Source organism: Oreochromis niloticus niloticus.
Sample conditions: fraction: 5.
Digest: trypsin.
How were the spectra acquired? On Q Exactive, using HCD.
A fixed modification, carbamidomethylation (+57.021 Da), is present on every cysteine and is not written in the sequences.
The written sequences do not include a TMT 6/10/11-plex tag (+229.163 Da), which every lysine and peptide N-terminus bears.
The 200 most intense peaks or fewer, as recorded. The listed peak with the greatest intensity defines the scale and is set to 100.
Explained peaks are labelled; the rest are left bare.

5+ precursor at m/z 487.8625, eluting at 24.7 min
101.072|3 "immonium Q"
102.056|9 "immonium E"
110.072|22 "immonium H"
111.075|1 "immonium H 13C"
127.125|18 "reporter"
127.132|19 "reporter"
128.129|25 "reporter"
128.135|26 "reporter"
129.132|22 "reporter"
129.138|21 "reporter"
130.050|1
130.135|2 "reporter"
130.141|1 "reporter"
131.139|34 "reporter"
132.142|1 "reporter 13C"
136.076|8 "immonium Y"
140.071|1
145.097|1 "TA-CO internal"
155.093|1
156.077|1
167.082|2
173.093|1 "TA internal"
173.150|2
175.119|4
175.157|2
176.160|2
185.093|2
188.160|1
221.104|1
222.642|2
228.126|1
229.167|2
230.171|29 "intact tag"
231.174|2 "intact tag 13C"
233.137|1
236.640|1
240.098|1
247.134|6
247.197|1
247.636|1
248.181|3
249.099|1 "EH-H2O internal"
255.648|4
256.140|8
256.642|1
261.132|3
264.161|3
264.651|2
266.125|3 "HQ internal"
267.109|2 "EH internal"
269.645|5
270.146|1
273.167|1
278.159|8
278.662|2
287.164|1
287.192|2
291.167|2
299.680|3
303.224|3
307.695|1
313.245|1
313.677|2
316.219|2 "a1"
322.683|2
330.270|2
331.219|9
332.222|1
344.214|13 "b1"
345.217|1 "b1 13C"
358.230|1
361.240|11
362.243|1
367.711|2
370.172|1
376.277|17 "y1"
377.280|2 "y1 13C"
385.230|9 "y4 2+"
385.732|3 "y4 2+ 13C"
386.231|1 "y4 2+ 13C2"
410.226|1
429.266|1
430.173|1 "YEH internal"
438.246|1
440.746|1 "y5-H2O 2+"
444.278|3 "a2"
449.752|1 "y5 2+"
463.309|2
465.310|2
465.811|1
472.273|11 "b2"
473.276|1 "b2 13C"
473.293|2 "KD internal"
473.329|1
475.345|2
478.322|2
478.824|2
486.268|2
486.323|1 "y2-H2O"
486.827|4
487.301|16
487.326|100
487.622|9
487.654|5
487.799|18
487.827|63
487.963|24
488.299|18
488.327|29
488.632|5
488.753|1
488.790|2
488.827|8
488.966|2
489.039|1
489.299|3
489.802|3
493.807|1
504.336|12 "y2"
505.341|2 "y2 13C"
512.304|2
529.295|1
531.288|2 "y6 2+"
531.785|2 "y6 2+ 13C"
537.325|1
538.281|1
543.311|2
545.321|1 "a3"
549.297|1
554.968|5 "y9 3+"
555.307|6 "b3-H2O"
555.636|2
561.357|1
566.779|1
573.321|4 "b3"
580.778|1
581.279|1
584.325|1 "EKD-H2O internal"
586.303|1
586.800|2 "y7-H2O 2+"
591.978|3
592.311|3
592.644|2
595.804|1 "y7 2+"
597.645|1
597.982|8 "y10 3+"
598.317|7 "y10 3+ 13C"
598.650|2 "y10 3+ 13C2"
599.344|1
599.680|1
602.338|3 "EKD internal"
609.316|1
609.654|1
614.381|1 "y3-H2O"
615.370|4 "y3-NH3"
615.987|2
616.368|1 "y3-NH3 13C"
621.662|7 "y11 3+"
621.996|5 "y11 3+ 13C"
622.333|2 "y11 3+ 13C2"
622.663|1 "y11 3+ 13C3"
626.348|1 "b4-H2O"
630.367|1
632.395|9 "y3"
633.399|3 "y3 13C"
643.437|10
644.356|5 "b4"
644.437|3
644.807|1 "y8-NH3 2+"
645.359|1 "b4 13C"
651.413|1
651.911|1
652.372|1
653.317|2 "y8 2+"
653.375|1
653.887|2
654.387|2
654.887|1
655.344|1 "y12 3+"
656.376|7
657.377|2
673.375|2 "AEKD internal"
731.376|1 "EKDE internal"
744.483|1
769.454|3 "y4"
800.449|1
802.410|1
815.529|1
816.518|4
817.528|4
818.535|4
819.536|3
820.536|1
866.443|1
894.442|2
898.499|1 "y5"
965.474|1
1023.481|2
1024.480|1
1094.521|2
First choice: NQTAEKDEYEHQQK, 99%
Mods: only the fixed ones
Molecular formula: C96[13C]12H170N25[15N]3O35
Precursor error: +2.6 ppm
Bonds covered: 13 of 13
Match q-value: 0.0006
Protein's organism: Oreochromis niloticus
Observed mass: 2434.276 Da
Stretches of unproven order: none